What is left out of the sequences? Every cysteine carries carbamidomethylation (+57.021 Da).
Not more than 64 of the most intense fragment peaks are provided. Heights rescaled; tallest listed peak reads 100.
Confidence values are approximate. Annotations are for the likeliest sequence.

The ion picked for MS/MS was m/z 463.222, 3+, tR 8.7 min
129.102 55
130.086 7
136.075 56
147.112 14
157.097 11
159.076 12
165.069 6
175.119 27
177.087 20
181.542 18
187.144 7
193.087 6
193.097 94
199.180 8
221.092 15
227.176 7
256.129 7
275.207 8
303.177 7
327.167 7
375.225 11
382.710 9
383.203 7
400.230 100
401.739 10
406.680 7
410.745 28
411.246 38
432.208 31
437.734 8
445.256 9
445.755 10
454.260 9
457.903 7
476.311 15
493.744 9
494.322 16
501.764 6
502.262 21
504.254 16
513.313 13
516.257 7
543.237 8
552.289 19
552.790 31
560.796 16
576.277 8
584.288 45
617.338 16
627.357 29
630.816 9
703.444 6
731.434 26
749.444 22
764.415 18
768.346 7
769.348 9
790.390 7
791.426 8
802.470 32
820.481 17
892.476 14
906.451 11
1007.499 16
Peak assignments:
m/z 136.075: immonium Y
m/z 175.119: y1
m/z 193.097: a2
m/z 221.092: b2
m/z 303.177: y2
m/z 382.710: y6 2+
m/z 383.203: y3-NH3
m/z 400.230: y3
m/z 513.313: y4
m/z 552.289: y9-CH4SO 2+
m/z 584.288: y9 2+
m/z 627.357: y5
m/z 764.415: y6
m/z 892.476: y7
ID: GYM(ox)QQHNIPQR - firm
PTMs: oxidation on M3
Formula: C58H90N20O18S
Calculated monoisotopic mass: 1386.6463 Da
Bonds covered: 8 of 10
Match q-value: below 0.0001
Species: Homo sapiens
Observed mass: 1386.644 Da

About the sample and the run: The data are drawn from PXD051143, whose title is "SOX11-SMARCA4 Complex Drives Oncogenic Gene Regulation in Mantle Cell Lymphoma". The sample was prepared from Homo sapiens. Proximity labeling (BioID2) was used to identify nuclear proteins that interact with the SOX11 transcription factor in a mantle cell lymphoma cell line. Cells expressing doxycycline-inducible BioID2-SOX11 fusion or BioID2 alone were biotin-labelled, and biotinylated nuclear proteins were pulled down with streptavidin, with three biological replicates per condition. Recorded for this sample: strain: JVM2; material: nuclear protein extract; genotype: BioID2-SOX11 fusion; treatment: doxycycline 0.1 ug/mL and biotin 50 uM; time: 24 h; extract: streptavidin pull-down of biotinylated proteins. Proteolytic enzyme: trypsin. The instrument in this experiment was Orbitrap Fusion Lumos; ions were fragmented by HCD.